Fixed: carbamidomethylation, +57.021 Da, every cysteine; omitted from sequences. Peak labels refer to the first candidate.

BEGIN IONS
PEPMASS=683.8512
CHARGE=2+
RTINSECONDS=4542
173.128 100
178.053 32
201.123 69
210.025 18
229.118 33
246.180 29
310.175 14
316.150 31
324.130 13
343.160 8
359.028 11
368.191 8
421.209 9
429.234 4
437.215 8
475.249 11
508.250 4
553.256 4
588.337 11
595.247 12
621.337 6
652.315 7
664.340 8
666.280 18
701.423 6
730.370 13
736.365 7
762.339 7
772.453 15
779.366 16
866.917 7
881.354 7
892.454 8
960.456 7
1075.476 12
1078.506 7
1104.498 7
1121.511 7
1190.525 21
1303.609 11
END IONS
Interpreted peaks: y2 +VK 246.18, y4 +ND 475.25, y5 +L 588.34, y6 +I 701.42, y7 +A 772.45, b3 +(+43.01)-DIA 343.16, b5 +DH 595.25, b6 +A 666.28, b7 +I 779.37, b8 +L 892.45, b10 +ND 1121.51, b10-NH3 1104.50, int ADH 324.13, int IADH 437.22
Best match: (+43.01)-DIADHAILNDVK
Estimated confidence: doubtful, 35%

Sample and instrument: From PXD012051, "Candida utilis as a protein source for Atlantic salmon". Material from Salmo salar was analysed. The protease used was trypsin. The peptides were measured on Q Exactive.